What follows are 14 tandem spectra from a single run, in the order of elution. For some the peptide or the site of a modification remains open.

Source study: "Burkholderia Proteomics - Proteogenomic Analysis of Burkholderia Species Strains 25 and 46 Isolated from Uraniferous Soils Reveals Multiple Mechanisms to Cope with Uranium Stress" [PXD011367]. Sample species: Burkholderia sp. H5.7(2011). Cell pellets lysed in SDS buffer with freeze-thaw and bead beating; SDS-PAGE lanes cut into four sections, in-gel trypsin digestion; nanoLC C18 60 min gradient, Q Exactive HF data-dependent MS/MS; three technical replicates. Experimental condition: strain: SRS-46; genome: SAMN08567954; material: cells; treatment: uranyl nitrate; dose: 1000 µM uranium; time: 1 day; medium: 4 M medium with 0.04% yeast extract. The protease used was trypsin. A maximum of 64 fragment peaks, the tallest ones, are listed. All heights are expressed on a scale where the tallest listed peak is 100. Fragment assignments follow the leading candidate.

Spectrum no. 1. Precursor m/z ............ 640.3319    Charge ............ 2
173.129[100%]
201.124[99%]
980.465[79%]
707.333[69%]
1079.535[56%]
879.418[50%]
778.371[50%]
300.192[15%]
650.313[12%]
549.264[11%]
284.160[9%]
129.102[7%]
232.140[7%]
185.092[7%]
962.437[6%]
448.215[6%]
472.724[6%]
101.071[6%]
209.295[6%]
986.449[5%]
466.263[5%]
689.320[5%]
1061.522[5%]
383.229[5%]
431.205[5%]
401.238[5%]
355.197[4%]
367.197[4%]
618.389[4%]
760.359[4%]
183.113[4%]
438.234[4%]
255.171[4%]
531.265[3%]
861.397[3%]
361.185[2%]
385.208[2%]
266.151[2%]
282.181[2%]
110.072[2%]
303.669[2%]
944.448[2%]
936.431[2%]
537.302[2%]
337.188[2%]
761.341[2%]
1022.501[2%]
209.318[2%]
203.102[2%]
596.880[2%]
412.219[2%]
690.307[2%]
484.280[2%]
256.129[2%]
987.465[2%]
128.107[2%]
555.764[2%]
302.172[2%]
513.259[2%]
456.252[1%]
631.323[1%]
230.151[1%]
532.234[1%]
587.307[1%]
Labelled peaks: {"y2 +E[Carbamidomethyl]R": 361.19, "y3 +S": 448.22, "y4 +T": 549.26, "y5 +T": 650.31, "y6 +G": 707.33, "y7 +A": 778.37, "y8 +T": 879.42, "y9 +T": 980.47, "y10 +V": 1079.54, "b2 +TV": 201.12, "b3 +V": 300.19, "b4 +T": 401.24, "y4-NH3": 532.23, "y6-H2O": 689.32, "y6-NH3": 690.31, "y7-H2O": 760.36, "y7-NH3": 761.34, "y8-H2O²⁺": 431.21, "y10-H2O": 1061.52, "y10-H2O²⁺": 531.27, "b2-H2O": 183.11, "b3-H2O": 282.18, "b4-H2O": 383.23, "b5-H2O": 484.28, "a2": 173.13, "precursor-H2O²⁺": 631.32, "internal TT-H2O": 185.09, "internal TT": 203.10, "internal VTT-H2O": 284.16, "internal VTT": 302.17}
Best candidate: TVVTTAGTTSE[Carbamidomethyl]R
Posterior probability: 0.40
Not ruled out: something else - 0.60

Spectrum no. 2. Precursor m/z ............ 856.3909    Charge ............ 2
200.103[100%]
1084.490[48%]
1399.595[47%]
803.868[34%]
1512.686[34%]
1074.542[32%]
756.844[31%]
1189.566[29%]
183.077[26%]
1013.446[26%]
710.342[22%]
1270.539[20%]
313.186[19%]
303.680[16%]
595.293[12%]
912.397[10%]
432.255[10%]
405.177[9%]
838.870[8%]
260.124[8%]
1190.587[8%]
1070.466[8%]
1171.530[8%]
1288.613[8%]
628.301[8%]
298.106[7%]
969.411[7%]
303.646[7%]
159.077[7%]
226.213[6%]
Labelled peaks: {"y3 +REK": 432.26, "y5 +YD": 710.34, "y7 +SD": 912.40, "y8 +T": 1013.45, "y9 +A": 1084.49, "y10 +E[Carbamidomethyl]": 1270.54, "y11 +E": 1399.60, "y12 +I": 1512.69, "y12²⁺": 756.84, "b2 +AQ": 200.10, "b3 +I": 313.19, "b5 +EE[Carbamidomethyl]": 628.30, "b2-NH3": 183.08, "internal ATS": 260.12}
Best candidate: AQIEE[Carbamidomethyl]ATSDYDREK
Posterior probability: 0.70
Not ruled out: something else - 0.30

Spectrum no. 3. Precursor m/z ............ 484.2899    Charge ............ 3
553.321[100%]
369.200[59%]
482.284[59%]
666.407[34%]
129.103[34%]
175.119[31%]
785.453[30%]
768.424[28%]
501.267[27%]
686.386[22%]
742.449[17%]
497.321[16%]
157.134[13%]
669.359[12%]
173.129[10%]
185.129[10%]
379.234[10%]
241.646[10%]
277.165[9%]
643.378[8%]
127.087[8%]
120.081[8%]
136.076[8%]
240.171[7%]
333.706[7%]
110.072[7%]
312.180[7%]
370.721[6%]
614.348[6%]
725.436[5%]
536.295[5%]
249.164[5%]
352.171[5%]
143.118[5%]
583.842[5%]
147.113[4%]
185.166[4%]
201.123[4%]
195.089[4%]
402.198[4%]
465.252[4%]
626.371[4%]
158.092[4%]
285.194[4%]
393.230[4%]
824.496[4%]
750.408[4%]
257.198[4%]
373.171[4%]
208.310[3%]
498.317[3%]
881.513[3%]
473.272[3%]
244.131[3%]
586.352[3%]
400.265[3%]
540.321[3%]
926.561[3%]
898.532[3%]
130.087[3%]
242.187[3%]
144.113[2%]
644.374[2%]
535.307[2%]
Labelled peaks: {"y1 +R": 175.12, "y2 +H": 312.18, "y3 +G": 369.20, "y4 +L": 482.28, "y4²⁺": 241.65, "y5 +A": 553.32, "y5²⁺": 277.17, "y6 +I": 666.41, "y6²⁺": 333.71, "b2 +KI": 242.19, "b6": 686.39, "b7 +V": 785.45, "b7²⁺": 393.23, "b8 +I": 898.53, "y1-NH3": 158.09, "y3-NH3": 352.17, "y5-NH3": 536.30, "b6-NH3": 669.36, "b7-NH3": 768.42, "b8-NH3": 881.51, "internal IA-CO": 157.13, "internal IA": 185.13, "internal GH": 195.09, "internal IK[Carbamyl]-CO": 257.20, "internal IK[Carbamyl]": 285.19, "internal DTGV": 373.17, "internal IK[Carbamyl]DT": 501.27, "imm. H": 110.07}
Best candidate: KIK[Carbamyl]DTGVIALGHR
Posterior probability: 0.60
Not ruled out: K[Carbamyl]IKDTGVIALGHR - 0.10; [Carbamyl]-KIKDTGVIALGHR - 0.10; something else - 0.20
Positional isomers that this scan does not fully resolve.

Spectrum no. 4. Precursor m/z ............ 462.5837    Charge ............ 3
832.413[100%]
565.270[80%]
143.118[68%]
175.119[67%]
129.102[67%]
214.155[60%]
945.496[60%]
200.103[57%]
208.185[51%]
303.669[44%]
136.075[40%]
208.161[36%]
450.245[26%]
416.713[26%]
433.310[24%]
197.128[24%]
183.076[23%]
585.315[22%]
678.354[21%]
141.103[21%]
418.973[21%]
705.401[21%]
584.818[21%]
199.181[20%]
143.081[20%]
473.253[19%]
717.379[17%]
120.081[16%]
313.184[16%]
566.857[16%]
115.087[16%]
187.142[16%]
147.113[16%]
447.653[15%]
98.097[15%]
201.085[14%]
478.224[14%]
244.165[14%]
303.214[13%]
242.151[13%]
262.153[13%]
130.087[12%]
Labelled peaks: {"y1 +R": 175.12, "y2 +K": 303.21, "y5 +D[Carbamidomethyl]EL": 717.38, "y6 +D": 832.41, "y6²⁺": 416.71, "y7 +I": 945.50, "y7²⁺": 473.25, "b2 +AQ": 200.10, "y9-H2O²⁺": 584.82, "y9-NH3²⁺": 585.32, "b2-NH3": 183.08}
Best candidate: AQQIIDD[Carbamidomethyl]ELKR
Posterior probability: 0.35
Not ruled out: AQQIIDDE[Carbamidomethyl]LKR - 0.35; something else - 0.30
Positional isomers that this scan does not fully resolve.

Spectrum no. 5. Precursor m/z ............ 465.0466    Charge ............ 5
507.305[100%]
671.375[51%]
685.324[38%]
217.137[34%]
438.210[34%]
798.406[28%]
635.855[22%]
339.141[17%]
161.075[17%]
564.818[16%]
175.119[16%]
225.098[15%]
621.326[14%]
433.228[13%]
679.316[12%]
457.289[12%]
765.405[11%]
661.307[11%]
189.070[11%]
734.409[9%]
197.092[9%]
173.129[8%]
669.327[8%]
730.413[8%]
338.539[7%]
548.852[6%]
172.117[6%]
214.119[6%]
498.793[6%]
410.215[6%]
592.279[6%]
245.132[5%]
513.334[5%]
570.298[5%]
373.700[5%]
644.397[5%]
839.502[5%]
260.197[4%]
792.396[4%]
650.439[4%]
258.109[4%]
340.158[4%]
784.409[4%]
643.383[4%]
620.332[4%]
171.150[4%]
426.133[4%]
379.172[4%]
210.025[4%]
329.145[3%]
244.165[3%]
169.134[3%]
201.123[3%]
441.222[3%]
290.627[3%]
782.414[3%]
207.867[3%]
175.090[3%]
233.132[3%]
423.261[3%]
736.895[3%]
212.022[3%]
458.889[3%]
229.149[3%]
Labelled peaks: no ion series assigned
Best candidate: unidentified

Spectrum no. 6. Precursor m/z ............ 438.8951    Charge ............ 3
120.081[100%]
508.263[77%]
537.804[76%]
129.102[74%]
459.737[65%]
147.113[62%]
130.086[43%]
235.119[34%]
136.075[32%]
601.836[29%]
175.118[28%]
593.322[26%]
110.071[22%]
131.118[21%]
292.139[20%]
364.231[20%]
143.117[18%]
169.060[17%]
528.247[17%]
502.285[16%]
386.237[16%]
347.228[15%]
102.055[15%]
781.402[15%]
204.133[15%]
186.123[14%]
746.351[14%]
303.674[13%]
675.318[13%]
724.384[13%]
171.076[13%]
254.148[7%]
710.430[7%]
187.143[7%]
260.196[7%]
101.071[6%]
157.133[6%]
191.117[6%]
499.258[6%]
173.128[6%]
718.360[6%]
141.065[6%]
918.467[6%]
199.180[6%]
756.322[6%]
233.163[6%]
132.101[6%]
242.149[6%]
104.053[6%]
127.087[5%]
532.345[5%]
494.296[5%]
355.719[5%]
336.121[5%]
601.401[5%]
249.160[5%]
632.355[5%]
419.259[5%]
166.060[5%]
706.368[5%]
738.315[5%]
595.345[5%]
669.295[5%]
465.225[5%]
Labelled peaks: {"y1 +K": 147.11, "y2 +L": 260.20, "y3 +S": 347.23, "y4 +F": 494.30, "y5 +T": 595.35, "y6 +E": 724.38, "y7 +H[Carbamidomethyl]": 918.47, "y7²⁺": 459.74, "y8²⁺ +P": 508.26, "b9²⁺": 528.25, "y1-H2O": 129.10, "y1-NH3": 130.09, "y8-H2O²⁺": 499.26, "b2-H2O": 169.06, "a1": 102.06, "internal PH[Carbamidomethyl]": 292.14, "internal PH[Carbamidomethyl]ETF": 669.30, "imm. H": 110.07, "imm. F": 120.08}
Best candidate: EGLPH[Carbamidomethyl]ETFSLK
Posterior probability: 0.70
Not ruled out: something else - 0.30

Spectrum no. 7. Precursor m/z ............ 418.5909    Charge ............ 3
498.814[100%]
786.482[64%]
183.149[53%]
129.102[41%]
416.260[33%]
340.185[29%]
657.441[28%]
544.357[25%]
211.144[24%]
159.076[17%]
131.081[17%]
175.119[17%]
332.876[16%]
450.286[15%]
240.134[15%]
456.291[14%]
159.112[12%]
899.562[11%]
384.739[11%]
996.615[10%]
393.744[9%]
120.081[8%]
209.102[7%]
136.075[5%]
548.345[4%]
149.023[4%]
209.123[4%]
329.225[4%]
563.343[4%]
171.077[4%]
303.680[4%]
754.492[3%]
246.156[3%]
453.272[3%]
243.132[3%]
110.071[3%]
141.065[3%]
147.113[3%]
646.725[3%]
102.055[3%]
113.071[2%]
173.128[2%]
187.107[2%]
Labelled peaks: {"y1 +R": 175.12, "y2 +A": 246.16, "y5 +K[Methyl]GV": 544.36, "y6 +I": 657.44, "y6²⁺": 329.23, "y7 +E": 786.48, "y7²⁺": 393.74, "y8 +I": 899.56, "y8²⁺": 450.29, "y9 +P": 996.62, "y9²⁺": 498.81, "y9³⁺": 332.88, "y10²⁺ +V": 548.35, "b2 +AS": 159.08, "y7-H2O²⁺": 384.74, "b2-H2O": 141.07, "b3-H2O": 240.13, "a2": 131.08, "internal SV-CO": 159.11, "internal PI-CO": 183.15, "internal SV": 187.11, "internal PI": 211.14, "internal IE": 243.13, "internal PIE": 340.19, "internal PIEI": 453.27, "imm. E": 102.06}
Best candidate: ASVPIEIK[Methyl]GVAR
Posterior probability: 0.25
Not ruled out: something else - 0.75

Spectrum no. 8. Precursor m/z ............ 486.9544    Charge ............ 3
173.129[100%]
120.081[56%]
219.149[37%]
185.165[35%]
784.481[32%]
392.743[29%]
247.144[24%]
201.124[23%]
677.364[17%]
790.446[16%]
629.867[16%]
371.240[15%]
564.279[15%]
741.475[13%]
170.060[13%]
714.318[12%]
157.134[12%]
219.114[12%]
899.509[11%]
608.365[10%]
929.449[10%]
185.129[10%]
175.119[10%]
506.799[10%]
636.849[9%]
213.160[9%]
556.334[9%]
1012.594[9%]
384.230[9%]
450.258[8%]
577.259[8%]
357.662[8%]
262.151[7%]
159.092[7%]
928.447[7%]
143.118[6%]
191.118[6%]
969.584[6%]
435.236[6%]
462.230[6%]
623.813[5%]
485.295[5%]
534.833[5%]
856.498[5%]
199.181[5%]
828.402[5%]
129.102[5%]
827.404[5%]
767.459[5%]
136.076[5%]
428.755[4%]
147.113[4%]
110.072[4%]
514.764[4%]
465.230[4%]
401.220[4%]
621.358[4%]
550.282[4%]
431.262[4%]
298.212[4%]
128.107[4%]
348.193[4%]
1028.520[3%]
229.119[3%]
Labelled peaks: {"y1 +R": 175.12, "y6": 784.48, "y6²⁺": 392.74, "y7 +D": 899.51, "y7²⁺": 450.26, "y8 +I": 1012.59, "y8²⁺": 506.80, "y9²⁺ +V": 556.33, "y10²⁺ +F": 629.87, "b2 +SL": 201.12, "b3 +F": 348.19, "y6-NH3": 767.46, "y6-NH3²⁺": 384.23, "y10-NH3²⁺": 621.36, "a2": 173.13, "internal VI-CO": 185.17, "internal VI": 213.16, "internal FV-CO": 219.15, "internal ID": 229.12, "internal FV": 247.14, "imm. F": 120.08}
Best candidate: SLFVIDPNK[Carbamyl]KVR
Posterior probability: 0.50
Not ruled out: SLFVIDPNKK[Carbamyl]VR - 0.35; something else - 0.15
Positional isomers that this scan does not fully resolve.

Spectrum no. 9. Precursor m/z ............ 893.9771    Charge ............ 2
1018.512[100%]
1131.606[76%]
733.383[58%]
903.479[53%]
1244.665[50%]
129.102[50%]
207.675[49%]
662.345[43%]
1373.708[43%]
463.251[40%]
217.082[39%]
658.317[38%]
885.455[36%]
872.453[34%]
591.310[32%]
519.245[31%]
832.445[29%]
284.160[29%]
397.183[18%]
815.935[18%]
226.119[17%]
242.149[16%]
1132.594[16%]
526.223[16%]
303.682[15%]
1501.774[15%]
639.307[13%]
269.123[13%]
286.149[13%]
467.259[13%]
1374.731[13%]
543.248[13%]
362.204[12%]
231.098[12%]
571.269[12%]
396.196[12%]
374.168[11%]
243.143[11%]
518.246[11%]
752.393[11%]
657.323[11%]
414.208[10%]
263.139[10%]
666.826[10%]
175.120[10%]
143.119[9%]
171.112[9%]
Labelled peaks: {"y4": 362.20, "y5 +T": 463.25, "y6 +Q": 591.31, "y7 +A": 662.35, "y8 +A": 733.38, "y9 +V": 832.45, "y10 +A": 903.48, "y11 +D": 1018.51, "y12 +I": 1131.61, "y13 +L": 1244.67, "y14 +E": 1373.71, "y15 +Q": 1501.77, "b2 +NK[Carbamyl]": 286.15, "b3 +Q": 414.21, "b4 +E": 543.25, "y1-H2O": 129.10, "b2-NH3": 269.12, "b3-H2O": 396.20, "b3-NH3": 397.18, "b4-NH3": 526.22, "b5-NH3": 639.31, "b6-NH3": 752.39, "precursor-NH3²⁺": 885.46, "internal AV-CO": 143.12, "internal AV": 171.11, "internal AVA": 242.15}
Best candidate: NK[Carbamyl]QELIDAVAAQTGASK
Posterior probability: 0.90
Bonds covered: 12 of 16

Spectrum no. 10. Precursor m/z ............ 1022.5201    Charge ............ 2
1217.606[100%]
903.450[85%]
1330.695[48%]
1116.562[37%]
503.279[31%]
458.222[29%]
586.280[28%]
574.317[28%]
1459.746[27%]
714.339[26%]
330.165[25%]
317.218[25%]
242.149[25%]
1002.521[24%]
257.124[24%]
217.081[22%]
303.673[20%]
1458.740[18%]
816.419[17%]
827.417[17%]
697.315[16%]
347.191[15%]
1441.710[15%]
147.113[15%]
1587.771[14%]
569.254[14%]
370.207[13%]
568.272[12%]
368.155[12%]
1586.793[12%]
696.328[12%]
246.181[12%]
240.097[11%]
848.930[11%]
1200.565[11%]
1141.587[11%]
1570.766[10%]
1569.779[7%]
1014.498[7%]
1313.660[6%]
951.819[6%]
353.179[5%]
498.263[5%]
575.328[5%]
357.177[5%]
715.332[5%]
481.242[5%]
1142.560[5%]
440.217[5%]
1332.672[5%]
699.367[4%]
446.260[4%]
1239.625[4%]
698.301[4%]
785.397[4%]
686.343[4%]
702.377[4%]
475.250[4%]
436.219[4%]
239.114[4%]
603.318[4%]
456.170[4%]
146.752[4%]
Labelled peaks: {"y1 +K": 147.11, "y2 +V": 246.18, "y3 +A": 317.22, "y4 +E": 446.26, "y5 +G": 503.28, "y6 +A": 574.32, "y7 +Q": 702.38, "y8 +N": 816.42, "y9 +S": 903.45, "y10 +V": 1002.52, "y11 +N": 1116.56, "y12 +T": 1217.61, "y13 +I": 1330.70, "y14 +Q": 1458.74, "y15 +Q": 1586.79, "b4": 458.22, "b5 +Q": 586.28, "b6 +Q": 714.34, "b7 +I": 827.42, "b10 +TNV": 1141.59, "y13-NH3": 1313.66, "y14-NH3": 1441.71, "y15-NH3": 1569.78, "y15-NH3²⁺": 785.40, "b4-H2O": 440.22, "b5-H2O": 568.27, "b5-NH3": 569.25, "b6-H2O": 696.33, "b6-NH3": 697.32, "a6": 686.34, "internal QI": 242.15, "internal QQ": 257.12, "internal GEAV": 357.18, "internal QQI": 370.21, "y14 M+1": 1459.75}
Best candidate: SALE[Carbamidomethyl]QQITNVSNQAGEAVK
Posterior probability: 0.65
Not ruled out: something else - 0.35

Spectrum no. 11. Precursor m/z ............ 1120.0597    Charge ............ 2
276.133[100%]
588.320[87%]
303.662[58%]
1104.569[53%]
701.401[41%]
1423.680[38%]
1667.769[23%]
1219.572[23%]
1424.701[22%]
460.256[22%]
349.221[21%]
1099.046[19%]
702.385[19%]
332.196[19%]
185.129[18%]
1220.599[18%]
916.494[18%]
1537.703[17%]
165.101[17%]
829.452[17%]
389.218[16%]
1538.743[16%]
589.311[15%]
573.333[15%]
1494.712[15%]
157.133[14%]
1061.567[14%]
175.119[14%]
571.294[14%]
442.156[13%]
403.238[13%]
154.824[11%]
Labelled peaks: {"y1 +R": 175.12, "y3 +GK[Carbamyl]": 403.24, "y5 +GQ": 588.32, "y6 +L": 701.40, "y8 +GA": 829.45, "y9 +S": 916.49, "y11 +ST": 1104.57, "y14 +GFD": 1423.68, "b2 +AI": 185.13, "b3 +F": 332.20, "b4 +Q": 460.26, "b5 +L": 573.33, "b6 +E": 702.39, "y5-NH3": 571.29, "a2": 157.13, "internal FQ": 276.13, "internal IFQ": 389.22}
Best candidate: AIFQLENGFDSTSGALGQGK[Carbamyl]R
Posterior probability: 0.90
Bonds covered: 13 of 20
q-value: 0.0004

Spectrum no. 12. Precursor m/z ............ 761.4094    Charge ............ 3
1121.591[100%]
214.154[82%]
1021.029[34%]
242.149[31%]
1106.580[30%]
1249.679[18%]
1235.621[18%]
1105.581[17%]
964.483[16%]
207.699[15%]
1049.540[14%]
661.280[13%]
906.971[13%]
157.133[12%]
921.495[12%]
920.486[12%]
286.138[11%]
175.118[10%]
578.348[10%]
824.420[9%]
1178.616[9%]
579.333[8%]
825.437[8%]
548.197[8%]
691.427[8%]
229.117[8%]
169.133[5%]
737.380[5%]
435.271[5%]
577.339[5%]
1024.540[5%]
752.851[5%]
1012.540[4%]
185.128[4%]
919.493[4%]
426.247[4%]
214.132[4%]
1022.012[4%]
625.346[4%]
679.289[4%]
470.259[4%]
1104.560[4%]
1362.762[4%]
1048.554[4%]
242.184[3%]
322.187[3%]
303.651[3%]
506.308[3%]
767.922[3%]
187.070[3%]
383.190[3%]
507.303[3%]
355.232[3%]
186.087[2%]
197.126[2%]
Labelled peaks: {"y1 +R": 175.12, "y7": 737.38, "y8 +S": 824.42, "y10 +SL": 1024.54, "y11 +P": 1121.59, "y12 +K": 1249.68, "y12²⁺": 625.35, "y13 +L": 1362.76, "y15²⁺ +AT": 767.92, "y16²⁺ +D": 825.44, "y17²⁺ +Y": 906.97, "y18²⁺ +D": 964.48, "y19²⁺ +I": 1021.03, "b2 +[Carbamidomethyl]-AL": 242.15, "b3 +I": 355.23, "b4 +D": 470.26, "y9-H2O": 919.49, "y9-NH3": 920.49, "y11-NH3": 1104.56, "a2": 214.15, "internal DA": 187.07, "internal ID": 229.12, "internal LK": 242.18, "y9-NH3 M+1": 921.50}
Best candidate: [Carbamidomethyl]-ALIDYDATLKPSLSSAGFVTR
Posterior probability: 0.65
Not ruled out: something else - 0.35

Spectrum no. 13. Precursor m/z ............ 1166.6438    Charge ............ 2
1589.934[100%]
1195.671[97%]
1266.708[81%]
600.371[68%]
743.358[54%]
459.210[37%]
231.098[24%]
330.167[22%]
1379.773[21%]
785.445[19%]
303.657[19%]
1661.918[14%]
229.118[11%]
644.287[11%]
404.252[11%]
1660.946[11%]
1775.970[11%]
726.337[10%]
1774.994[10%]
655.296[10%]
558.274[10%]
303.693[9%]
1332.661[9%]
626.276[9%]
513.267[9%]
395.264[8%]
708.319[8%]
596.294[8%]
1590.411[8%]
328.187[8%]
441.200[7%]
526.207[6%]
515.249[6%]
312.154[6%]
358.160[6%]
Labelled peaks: no ion series assigned
Best candidate: unassigned

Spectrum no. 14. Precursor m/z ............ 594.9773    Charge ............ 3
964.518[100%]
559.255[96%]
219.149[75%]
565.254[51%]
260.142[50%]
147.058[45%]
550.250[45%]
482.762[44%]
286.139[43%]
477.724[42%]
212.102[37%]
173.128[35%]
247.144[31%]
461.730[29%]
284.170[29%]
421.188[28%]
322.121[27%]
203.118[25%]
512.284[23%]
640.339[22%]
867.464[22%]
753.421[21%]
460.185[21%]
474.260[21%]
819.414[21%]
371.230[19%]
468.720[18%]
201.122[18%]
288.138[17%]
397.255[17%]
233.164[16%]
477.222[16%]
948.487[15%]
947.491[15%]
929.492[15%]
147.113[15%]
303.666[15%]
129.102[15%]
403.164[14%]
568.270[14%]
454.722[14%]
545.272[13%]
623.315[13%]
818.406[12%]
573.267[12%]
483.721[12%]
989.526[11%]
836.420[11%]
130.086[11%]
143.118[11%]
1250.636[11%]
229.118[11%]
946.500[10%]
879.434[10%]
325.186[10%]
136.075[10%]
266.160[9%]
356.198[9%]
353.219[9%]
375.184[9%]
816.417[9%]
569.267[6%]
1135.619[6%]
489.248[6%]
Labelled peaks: {"y1 +K": 147.11, "y2 +H": 284.17, "y3 +L": 397.26, "y4 +D": 512.28, "y5 +Q": 640.34, "y6 +L": 753.42, "y7 +N": 867.46, "y8 +P": 964.52, "y8²⁺": 482.76, "b3 +[Carbamyl]-VFM": 421.19, "b7": 819.41, "y1-H2O": 129.10, "y1-NH3": 130.09, "y2-H2O": 266.16, "y5-NH3": 623.32, "y8-H2O": 946.50, "y8-NH3": 947.49, "internal LDG": 286.14, "internal LPN": 325.19, "internal PNLQD": 568.27, "y8-NH3 M+1": 948.49}
Best candidate: [Carbamyl]-VFMLDGLPNLQDLHK
Posterior probability: 0.60
Not ruled out: something else - 0.40